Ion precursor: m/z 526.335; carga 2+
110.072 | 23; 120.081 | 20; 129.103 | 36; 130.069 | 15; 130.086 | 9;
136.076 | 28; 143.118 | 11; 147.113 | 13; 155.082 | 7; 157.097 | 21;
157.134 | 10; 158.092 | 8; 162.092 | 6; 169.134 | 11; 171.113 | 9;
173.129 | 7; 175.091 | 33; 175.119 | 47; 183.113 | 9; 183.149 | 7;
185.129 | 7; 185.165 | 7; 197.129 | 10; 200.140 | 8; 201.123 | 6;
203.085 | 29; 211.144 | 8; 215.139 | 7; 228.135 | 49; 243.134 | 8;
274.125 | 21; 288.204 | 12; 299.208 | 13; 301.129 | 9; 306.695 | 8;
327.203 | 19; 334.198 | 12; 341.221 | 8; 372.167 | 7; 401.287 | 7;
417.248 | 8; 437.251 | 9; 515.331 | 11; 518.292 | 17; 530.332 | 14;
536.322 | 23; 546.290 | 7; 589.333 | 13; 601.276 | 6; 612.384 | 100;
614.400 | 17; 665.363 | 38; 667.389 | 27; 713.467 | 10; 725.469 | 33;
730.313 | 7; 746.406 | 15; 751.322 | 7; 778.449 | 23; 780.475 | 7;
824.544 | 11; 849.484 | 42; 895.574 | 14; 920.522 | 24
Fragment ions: a2 at 129.103 | b2 at 157.097 | y1-NH3 at 158.092 | y1 at 175.119 | a3 at 200.140 | b3 at 228.135 | a4 at 299.208 | y5++ at 306.695 | b4 at 327.203 | int(VLQ) at 341.221 | y4 at 515.331 | y5 at 612.384 | y6 at 725.469 | y7 at 824.544 | y8 at 895.574
Leading candidate: GVAVIPVLQR, probability 99%
Modifications: none; Theoretical neutral mass: 1050.6550 Da; Intensity explained: 36%; Backbone bonds with an ion: 6 of 9; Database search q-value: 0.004; Protein: ADP-sugar pyrophosphatase (NUDT5, Q9UKK9); Position in protein: 61-70; Measured neutral mass: 1050.655 Da

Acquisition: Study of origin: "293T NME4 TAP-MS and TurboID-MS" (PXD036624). The sample comes from Homo sapiens. Experimental condition: strain: HEK293T; material: cells; treatment: bait: NME4. The proteins had been digested by trypsin. MS2 spectra: HCD, acquired on Q Exactive HF.